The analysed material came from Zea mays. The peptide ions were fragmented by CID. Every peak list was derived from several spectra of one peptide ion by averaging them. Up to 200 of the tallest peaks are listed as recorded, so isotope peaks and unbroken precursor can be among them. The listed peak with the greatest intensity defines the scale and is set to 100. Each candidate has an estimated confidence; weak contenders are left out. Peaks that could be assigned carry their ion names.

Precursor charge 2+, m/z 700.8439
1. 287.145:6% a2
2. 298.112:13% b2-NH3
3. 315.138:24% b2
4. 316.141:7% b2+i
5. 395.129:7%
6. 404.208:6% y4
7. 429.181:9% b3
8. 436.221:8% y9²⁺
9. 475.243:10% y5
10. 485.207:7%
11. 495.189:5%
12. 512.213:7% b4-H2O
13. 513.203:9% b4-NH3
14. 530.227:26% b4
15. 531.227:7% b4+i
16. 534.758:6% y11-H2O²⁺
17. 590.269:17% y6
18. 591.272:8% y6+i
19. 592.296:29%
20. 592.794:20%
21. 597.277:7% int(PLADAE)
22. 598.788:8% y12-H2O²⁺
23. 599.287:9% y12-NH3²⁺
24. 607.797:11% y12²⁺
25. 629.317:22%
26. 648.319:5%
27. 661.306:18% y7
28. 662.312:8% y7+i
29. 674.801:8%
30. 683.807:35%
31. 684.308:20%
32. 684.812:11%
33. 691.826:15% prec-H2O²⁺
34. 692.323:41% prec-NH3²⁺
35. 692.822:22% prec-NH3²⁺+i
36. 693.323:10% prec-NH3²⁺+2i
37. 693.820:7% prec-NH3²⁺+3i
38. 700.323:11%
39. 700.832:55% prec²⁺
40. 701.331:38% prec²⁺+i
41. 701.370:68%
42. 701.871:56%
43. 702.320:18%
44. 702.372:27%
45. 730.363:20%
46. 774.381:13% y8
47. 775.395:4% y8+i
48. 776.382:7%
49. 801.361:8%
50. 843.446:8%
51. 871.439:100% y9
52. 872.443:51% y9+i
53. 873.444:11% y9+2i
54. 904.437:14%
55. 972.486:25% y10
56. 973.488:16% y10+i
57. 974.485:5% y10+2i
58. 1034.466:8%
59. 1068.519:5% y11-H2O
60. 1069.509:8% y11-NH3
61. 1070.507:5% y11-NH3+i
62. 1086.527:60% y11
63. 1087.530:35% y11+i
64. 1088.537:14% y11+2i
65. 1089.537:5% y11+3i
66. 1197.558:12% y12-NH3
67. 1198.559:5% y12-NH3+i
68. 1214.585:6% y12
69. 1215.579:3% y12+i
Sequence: WQNTPLADAEGAK
Estimated confidence: near certain
Molecular formula: C61H93N17O21
Monoisotopic mass: 1399.6732 Da
Bonds covered: 9 of 12
Residues whose order the peaks leave open: E10-K13